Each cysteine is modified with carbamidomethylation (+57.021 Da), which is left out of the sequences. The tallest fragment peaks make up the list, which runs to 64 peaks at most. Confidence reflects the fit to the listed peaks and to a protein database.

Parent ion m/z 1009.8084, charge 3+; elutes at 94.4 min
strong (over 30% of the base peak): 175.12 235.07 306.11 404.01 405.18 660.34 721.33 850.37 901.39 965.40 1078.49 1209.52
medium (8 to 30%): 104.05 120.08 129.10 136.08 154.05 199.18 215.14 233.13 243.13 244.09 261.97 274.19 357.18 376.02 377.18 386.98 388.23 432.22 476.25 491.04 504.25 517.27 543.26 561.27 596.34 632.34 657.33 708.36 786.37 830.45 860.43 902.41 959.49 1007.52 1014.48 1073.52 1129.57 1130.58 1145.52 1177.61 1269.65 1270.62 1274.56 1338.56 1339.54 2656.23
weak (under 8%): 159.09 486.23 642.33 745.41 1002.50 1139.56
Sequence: SM[Oxidation]AVVGVGLEGIGFNELEMLDEGM[Oxidation]ENVR
Certainty: confident, 99%
Could also be: none close
Monoisotopic mass: 3026.4035 Da
Explained intensity: 68%
Protein match: Cytosol aminopeptidase (S-Lap4, Q95R35)
Protein's organism: Drosophila melanogaster
Measured neutral mass: 3026.403 Da
Ions assigned: 175.12 [y1], 274.19 [y2], 388.23 [y3], 517.27 [y4], 721.33 [y6], 850.37 [y7], 965.40 [y8], 1078.49 [y9], 1209.52 [y10], 1338.56 [y11], 235.07 [b2], 306.11 [b3], 405.18 [b4], 504.25 [b5], 561.27 [b6], 660.34 [b7], 830.45 [b9], 959.49 [b10], 657.33 [y6-CH4SO], 786.37 [y7-CH4SO], 1014.48 [y9-CH4SO], 1145.52 [y10-CH4SO], 1274.56 [y11-CH4SO], 486.23 [b5-H2O], 543.26 [b6-H2O], 596.34 [b7-CH4SO], 642.33 [b7-H2O], 377.18 [a4], 476.25 [a5], 215.14 [int. LE-CO], 243.13 [int. LE], 244.09 [int. NE], 357.18 [int. NEL], 432.22 [int. IGFN], 104.05 [Imm-M], 120.08 [Imm-F]

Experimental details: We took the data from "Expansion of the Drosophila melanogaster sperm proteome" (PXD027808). Organism of origin: Drosophila melanogaster. Proteomic analysis of sperm isolated from seminal vesicles of Drosophila melanogaster males to expand the sperm proteome. Sperm came from 7-day-old virgin and mated males, about 300 males pooled per replicate, with two biological replicates per condition planned. Experimental condition: strain: w1118; material: sperm from seminal vesicles; time: 7 days old; medium: cornmeal medium. Protease for the digest: trypsin. Source instrument: Q Exactive.